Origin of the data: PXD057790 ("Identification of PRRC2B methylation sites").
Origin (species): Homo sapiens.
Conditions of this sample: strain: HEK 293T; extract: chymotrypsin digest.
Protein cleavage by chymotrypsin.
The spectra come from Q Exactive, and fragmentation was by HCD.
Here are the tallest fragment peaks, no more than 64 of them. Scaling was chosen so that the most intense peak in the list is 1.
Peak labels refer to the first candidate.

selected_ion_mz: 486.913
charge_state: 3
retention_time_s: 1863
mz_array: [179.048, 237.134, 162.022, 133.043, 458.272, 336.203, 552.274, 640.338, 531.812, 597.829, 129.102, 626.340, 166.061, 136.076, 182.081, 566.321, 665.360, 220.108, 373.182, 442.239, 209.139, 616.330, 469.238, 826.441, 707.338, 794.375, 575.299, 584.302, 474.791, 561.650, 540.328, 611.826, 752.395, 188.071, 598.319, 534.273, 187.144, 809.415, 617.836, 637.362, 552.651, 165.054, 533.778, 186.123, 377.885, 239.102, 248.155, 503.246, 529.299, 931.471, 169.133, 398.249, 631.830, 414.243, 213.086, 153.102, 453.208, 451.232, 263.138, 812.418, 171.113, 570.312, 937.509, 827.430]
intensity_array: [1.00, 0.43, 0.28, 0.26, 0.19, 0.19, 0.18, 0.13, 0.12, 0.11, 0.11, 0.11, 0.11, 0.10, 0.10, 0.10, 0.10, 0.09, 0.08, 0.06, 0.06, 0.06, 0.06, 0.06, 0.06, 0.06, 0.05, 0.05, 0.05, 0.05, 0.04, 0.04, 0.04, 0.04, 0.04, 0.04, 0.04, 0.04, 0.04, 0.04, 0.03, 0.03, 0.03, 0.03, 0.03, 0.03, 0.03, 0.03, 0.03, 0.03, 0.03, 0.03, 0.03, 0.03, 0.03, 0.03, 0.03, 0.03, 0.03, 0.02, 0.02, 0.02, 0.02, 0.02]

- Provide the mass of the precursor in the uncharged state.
  The neutral mass is 1457.717 Da, from (m/z − 1.00728) × 3.

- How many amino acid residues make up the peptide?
  Length: 13 residues.

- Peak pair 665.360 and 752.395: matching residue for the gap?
  The gap amounts to 87.035; the matching residue is serine (S) at residue mass 87.032.

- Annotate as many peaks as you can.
  133.043  C(cam) immonium
179.048  y1
186.123  internal-GK
209.139  a2
237.134  b2
336.203  b3
453.208  internal-HVTD
533.778  b10++
552.274  b5
575.299  b11-H2O++
584.302  b11++
637.362  a6
665.360  b6
707.338  y6
752.395  b7
794.375  y7
809.415  b8
937.509  b9

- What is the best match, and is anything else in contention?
  VHVTDLSGKETIC[+57.0215] - confident

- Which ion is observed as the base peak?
  The identity of the m/z 179.048 peak is y1: the last residue (C), charge 1+.